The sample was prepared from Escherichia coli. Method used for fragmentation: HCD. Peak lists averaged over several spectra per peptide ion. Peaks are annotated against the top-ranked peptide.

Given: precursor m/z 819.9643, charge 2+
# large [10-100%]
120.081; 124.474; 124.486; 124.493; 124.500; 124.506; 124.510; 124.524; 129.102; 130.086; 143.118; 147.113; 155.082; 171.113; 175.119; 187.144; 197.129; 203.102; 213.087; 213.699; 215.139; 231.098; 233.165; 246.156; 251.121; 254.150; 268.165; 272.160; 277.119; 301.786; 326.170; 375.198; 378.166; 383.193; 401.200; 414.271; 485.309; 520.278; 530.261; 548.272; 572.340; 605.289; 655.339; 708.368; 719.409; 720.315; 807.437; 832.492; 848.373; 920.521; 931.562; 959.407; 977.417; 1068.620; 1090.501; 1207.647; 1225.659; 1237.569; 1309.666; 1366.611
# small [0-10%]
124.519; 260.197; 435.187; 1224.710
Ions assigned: y1+ (147.113), y2+ (260.197), y4+ (414.271), y5+ (485.309), y6+ (572.340), y7+ (719.409), y8+ (832.492), y9+ (931.562), y10+ (1068.620), y12+ (1224.710), b2+ (215.139), b7+ (708.368), b8+ (807.437), b9+ (920.521), b12+ (1225.659), y1-H2O+ (129.102), y1-NH3+ (130.086), b2-H2O+ (197.129), b3-H2O+ (326.170), b12-H2O+ (1207.647), a2+ (187.144), int(PGL) (268.165), immonium F (120.081)
Proposed peptide: LTEAGVHVIFSAPGLK
Match confidence: 0.99
Lower-ranked matches: -
Mods: none; Formula: C76H123N19O21; Calculated monoisotopic mass: 1637.9141 Da; Taxon: Escherichia coli